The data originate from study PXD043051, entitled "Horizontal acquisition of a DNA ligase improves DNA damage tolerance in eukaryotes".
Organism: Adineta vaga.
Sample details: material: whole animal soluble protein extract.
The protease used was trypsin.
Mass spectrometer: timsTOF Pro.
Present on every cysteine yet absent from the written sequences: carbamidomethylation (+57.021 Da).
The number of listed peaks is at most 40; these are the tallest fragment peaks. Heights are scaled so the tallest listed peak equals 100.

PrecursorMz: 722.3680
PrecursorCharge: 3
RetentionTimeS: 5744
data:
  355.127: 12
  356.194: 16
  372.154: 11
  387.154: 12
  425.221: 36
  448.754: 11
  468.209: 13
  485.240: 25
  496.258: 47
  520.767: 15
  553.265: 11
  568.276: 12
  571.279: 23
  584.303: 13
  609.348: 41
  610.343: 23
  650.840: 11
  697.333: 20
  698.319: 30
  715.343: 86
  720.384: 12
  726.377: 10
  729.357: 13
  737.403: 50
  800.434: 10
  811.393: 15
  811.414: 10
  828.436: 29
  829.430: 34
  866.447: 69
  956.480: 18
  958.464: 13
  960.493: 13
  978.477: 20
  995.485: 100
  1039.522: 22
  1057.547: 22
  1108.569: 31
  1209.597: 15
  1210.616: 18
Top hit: VMIQNELQTLEEQLAFMK [almost certain]
Formula: C95H157N23O30S2
Calculated mass: 2164.0908 Da
Explained intensity: 72%
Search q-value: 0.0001
Observed mass: 2164.082 Da
Labelled peaks:
- 425.221: y3
- 496.258: y4
- 609.348: y5
- 737.403: y6
- 866.447: y7
- 995.485: y8
- 1108.569: y9
- 1209.597: y10
- 715.343: b6
- 828.436: b7
- 956.480: b8
- 1057.547: b9
- 720.384: y6-NH3
- 978.477: y8-NH3
- 697.333: b6-H2O
- 698.319: b6-NH3
- 811.393: b7-NH3
- 1039.522: b9-H2O
- 800.434: a7
- 356.194: IQN internal
- 372.154: QNE internal
- 387.154: EEQ internal